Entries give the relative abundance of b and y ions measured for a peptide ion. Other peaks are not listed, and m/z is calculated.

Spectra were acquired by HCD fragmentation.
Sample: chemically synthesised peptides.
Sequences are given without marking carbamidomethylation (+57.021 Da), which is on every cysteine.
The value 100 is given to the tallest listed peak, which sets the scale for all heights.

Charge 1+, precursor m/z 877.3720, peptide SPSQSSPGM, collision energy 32
  185.092|44 [b2]
  207.080|7 [y2]
  272.124|12 [b3]
  304.133|100 [y3]
  391.165|29 [y4]
  400.183|66 [b4]
  487.215|28 [b5]
  574.247|35 [b6]
  606.255|3 [y6]
  671.299|3 [b7]
  693.287|3 [y7]
  790.340|6 [y8]

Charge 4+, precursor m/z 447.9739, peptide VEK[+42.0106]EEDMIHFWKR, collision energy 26
  175.119|17 [y1]
  229.118|17 [b2]
  264.637|14 [b4^2]
  303.214|4 [y2]
  318.684|6 [y4^2]
  339.853|4 [y7^3]
  378.196|6 [y8^3]
  387.214|75 [y5^2]
  399.224|40 [b3]
  443.756|61 [y6^2]
  489.293|16 [y3]
  509.276|71 [y7^2]
  520.926|23 [y11^3]
  528.266|21 [b4]
  566.790|100 [y8^2]
  631.311|36 [y9^2]
  636.362|51 [y4]
  695.832|26 [y10^2]
  772.336|5 [b6]
  773.421|29 [y5]

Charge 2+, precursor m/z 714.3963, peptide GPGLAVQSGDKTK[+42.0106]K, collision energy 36
  147.113|9 [y1]
  155.081|41 [b2]
  212.103|100 [b3]
  317.218|36 [y2]
  325.187|28 [b4]
  396.224|33 [b5]
  418.266|34 [y3]
  495.293|16 [b6]
  516.788|2 [y9^2]
  546.361|44 [y4]
  552.306|7 [y10^2]
  608.848|3 [y11^2]
  623.351|3 [b7]
  637.359|2 [y12^2]
  661.388|9 [y5]
  685.886|10 [y13^2]
  710.383|2 [b8]
  718.409|38 [y6]
  805.441|78 [y7]
  933.500|45 [y8]
  1032.568|87 [y9]
  1103.605|89 [y10]
  1111.574|2 [b12]
  1216.690|2 [y11]
  1273.711|22 [y12]
  1281.680|2 [b13]

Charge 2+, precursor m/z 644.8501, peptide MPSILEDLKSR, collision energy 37
  175.119|15 [y1]
  229.101|16 [b2]
  262.151|11 [y2]
  316.133|32 [b3]
  374.203|2 [y6^2]
  390.246|9 [y3]
  429.217|4 [b4]
  430.745|8 [y7^2]
  487.287|6 [y8^2]
  503.330|51 [y4]
  530.803|6 [y9^2]
  579.330|25 [y10^2]
  618.357|34 [y5]
  747.400|63 [y6]
  786.370|1 [b7]
  860.484|100 [y7]
  973.568|32 [y8]
  1060.600|71 [y9]
  1157.652|28 [y10]

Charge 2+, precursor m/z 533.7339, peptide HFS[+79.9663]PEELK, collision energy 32
  147.113|76 [y1]
  260.197|71 [y2]
  285.135|100 [b2]
  339.618|1 [b5^2]
  389.239|15 [y3]
  452.133|21 [b3]
  518.282|5 [y4]
  615.335|59 [y5]
  678.228|28 [b5]
  782.333|8 [y6]
  807.271|56 [b6]
  920.355|8 [b7]
  929.402|7 [y7]

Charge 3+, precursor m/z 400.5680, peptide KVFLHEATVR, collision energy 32
  175.119|25 [y1]
  188.121|1 [y3^2]
  228.171|1 [b2]
  274.187|6 [y2]
  313.195|5 [b5^2]
  356.690|100 [y6^2]
  375.239|21 [b3]
  377.716|2 [b6^2]
  413.233|24 [y7^2]
  446.272|63 [y4]
  486.767|27 [y8^2]
  488.323|8 [b4]
  536.301|20 [y9^2]
  575.315|93 [y5]
  625.382|3 [b5]
  712.374|52 [y6]
  825.462|22 [b7]
  972.526|3 [y8]

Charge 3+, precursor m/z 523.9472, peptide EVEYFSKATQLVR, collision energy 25
  175.119|6 [y1]
  229.118|10 [b2]
  274.187|6 [y2]
  308.692|2 [y5^2]
  358.161|3 [b3]
  387.271|12 [y3]
  408.259|9 [y7^2]
  451.775|42 [y8^2]
  515.330|10 [y4]
  525.309|100 [y9^2]
  606.840|69 [y10^2]
  616.378|9 [y5]
  671.362|75 [y11^2]
  687.415|15 [y6]
  720.896|4 [y12^2]
  815.510|2 [y7]
  902.542|4 [y8]
  1049.610|1 [y9]

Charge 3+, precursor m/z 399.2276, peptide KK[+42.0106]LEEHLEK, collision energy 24
  147.113|25 [y1]
  263.653|31 [y4^2]
  276.155|13 [y2]
  299.208|10 [b2]
  328.174|33 [y5^2]
  389.239|39 [y3]
  404.222|60 [b6^2]
  412.292|11 [b3]
  449.237|20 [y7^2]
  460.764|23 [b7^2]
  525.285|63 [b8^2]
  526.298|19 [y4]
  534.290|100 [y8^2]
  541.334|24 [b4]
  655.341|9 [y5]
  670.377|22 [b5]
  784.384|16 [y6]
  807.436|14 [b6]
  897.468|4 [y7]

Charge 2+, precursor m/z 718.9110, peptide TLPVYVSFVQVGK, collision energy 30
  147.113|2 [y1]
  204.134|11 [y2]
  215.139|17 [b2]
  303.203|9 [y3]
  312.192|5 [b3]
  411.260|3 [b4]
  431.261|17 [y4]
  530.330|8 [y5]
  611.845|89 [y11^2]
  677.398|12 [y6]
  764.430|50 [y7]
  863.499|38 [y8]
  1026.562|100 [y9]
  1125.630|15 [y10]
  1222.683|35 [y11]

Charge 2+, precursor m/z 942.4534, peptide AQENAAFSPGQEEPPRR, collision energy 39
  175.119|100 [y1]
  200.103|74 [b2]
  329.146|19 [b3]
  331.220|5 [y2]
  428.273|8 [y3]
  443.188|14 [b4]
  514.226|25 [b5]
  525.326|99 [y4]
  533.275|34 [y9^2]
  576.791|10 [y10^2]
  585.263|11 [b6]
  650.326|8 [y11^2]
  654.368|13 [y5]
  685.844|11 [y12^2]
  721.363|11 [y13^2]
  778.384|14 [y14^2]
  783.411|5 [y6]
  842.906|6 [y15^2]
  906.935|5 [y16^2]
  968.491|6 [y8]
  1065.544|23 [y9]
  1152.576|13 [y10]
  1299.644|16 [y11]
  1370.681|6 [y12]

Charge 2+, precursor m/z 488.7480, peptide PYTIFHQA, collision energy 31
  218.114|23 [y2]
  261.123|61 [b2]
  355.172|100 [y3]
  362.171|29 [b3]
  380.195|7 [b6^2]
  444.224|12 [b7^2]
  475.255|8 [b4]
  502.241|49 [y4]
  615.325|20 [y5]
  622.324|13 [b5]
  716.373|93 [y6]
  759.382|15 [b6]
  879.436|50 [y7]

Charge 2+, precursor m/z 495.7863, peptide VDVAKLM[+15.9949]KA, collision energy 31
  215.103|100 [b2]
  218.150|27 [y2]
  314.171|34 [b3]
  365.185|30 [y3]
  388.739|54 [y7^2]
  446.252|66 [y8^2]
  451.262|15 [b8^2]
  478.269|32 [y4]
  606.364|38 [y5]
  677.401|92 [y6]
  776.470|50 [y7]
  891.497|59 [y8]